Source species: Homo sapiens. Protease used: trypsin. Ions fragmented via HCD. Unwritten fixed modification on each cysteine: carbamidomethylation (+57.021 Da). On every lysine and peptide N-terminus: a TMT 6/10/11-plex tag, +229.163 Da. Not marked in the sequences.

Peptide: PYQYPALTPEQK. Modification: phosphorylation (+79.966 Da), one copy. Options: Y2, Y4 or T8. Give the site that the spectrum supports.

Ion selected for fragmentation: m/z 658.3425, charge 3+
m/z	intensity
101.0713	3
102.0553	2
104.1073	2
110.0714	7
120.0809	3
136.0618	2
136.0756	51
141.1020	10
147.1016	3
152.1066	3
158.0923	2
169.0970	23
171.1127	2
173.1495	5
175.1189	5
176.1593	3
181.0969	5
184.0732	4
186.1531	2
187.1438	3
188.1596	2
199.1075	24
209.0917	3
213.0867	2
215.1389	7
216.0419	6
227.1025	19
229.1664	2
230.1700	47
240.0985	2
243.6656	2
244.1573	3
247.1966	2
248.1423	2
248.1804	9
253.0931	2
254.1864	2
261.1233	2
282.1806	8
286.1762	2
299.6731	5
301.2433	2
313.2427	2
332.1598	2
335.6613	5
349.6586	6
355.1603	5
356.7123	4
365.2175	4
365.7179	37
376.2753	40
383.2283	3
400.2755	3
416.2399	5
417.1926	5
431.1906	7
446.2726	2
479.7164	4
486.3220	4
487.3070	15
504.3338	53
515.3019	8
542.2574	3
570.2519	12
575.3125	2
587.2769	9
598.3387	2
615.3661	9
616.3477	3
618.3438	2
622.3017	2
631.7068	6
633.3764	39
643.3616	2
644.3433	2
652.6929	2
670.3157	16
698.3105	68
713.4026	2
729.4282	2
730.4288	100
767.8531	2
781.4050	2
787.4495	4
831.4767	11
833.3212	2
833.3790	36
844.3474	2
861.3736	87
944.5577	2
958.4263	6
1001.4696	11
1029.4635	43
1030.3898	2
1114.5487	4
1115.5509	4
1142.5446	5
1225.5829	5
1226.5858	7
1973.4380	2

The evidence from b2 at 570.2519 and b3 at 698.3105 fits Y2 and not Y4. b3 at 698.3105, b4 at 861.3736 and b6 at 1029.4635 can be explained by Y2 but not by T8. PY[Phospho]QYPALTPEQK, modified at Y2.

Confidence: 99%
Fragment annotation:
  101.0713 imm(Q)
  102.0553 imm(E)
  136.0756 imm(Y)
  141.1020 internal PA-CO
  169.0970 internal PA
  171.1127 internal TP-CO
  181.0969 internal TP-H2O
  187.1438 internal LT-CO
  199.1075 internal TP
  209.0917 internal PE-H2O
  215.1389 internal LT
  216.0419 imm(Y(ph))
  227.1025 internal PE
  230.1700 intact tag
  244.1573 y2-NH3++
  261.1233 internal YP
  282.1806 internal PAL
  286.1762 internal ALT
  332.1598 internal YPA
  355.1603 internal PEQ
  356.7123 y4-H2O++
  365.7179 y4++
  376.2753 y1
  383.2283 internal PALT
  416.2399 y5++
  486.3220 y2-H2O
  487.3070 y2-NH3
  504.3338 y2
  542.2574 a2
  570.2519 b2
  615.3661 y3-H2O
  616.3477 y3-NH3
  633.3764 y3
  670.3157 a3
  698.3105 b3
  713.4026 y4-NH3
  730.4288 y4
  831.4767 y5
  833.3790 a4
  844.3474 b4-NH3
  861.3736 b4
  944.5577 y6
  958.4263 b5
  1001.4696 a6
  1029.4635 b6
  1114.5487 a7
  1115.5509 a7 13C
  1142.5446 b7
  1225.5829 b8-H2O
  1226.5858 b8-H2O 13C